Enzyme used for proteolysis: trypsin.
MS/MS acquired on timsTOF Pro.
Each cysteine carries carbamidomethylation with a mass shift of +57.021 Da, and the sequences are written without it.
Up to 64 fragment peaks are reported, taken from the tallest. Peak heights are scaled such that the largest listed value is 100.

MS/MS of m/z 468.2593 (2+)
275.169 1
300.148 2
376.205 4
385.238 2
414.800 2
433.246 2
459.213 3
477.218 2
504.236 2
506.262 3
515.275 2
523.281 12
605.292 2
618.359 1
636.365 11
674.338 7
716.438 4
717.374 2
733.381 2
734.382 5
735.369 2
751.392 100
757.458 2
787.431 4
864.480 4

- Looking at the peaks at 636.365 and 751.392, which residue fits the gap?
  gap=115.027; residue=aspartate (D); residue mass=115.027

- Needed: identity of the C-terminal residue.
  Lysine (K).

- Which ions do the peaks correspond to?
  {"275.169": "y(2)", "300.148": "b(3)", "376.205": "y(6)²⁺", "506.262": "y(4)-NH3", "523.281": "y(4)", "618.359": "y(5)-H2O", "636.365": "y(5)", "733.381": "y(6)-H2O", "751.392": "y(6)", "864.480": "y(7)"}

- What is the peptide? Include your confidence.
  AIDIFTQK (99%)

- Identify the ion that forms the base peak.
  The ion observed at m/z 751.392 is y(6). It represents the last 6 residues (DIFTQK), charge 1+.

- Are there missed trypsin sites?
  No missed sites.